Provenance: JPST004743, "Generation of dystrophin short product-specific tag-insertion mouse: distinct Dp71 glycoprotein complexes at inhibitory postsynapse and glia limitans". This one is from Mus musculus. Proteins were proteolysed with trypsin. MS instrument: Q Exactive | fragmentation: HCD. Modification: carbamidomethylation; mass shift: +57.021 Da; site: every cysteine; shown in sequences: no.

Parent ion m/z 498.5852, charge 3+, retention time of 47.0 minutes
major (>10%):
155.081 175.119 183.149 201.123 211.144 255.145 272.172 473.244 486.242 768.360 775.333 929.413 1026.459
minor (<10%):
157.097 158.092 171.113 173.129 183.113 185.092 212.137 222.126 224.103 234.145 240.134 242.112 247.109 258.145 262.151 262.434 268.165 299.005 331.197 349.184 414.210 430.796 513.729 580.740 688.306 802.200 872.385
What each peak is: 175.119 y1 +R, 262.151 y2 +S, 349.184 y3 +S, 486.242 y4 +H, 688.306 y6 +SD, 775.333 y7 +S, 872.385 y8 +P, 929.413 y9 +G, 1026.459 y10 +P, 513.729 y10^2+, 211.144 b2 +LP, 158.092 y1-NH3, 183.149 a2, 155.081 internal PG, 157.097 internal SP-CO, 171.113 internal LG, 185.092 internal SP, 224.103 internal GSP-H2O, 240.134 internal LGS-H2O, 242.112 internal GSP, 258.145 internal LGS, 268.165 internal PLG
Sequences that fit: {"LPLGSPGPSSDHSSR": "99%"}
Mods: none
Theoretical neutral mass: 1492.7270 Da
Error: +4.5 ppm
Bond coverage: 10 of 14
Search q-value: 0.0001
Protein match: Gamma-2-syntrophin (Sntg2, Q925E0)
Location: 164-178
Precursor neutral mass: 1492.734 Da
Residues whose order the peaks leave open: L1-P2, L3-S5, S10-D11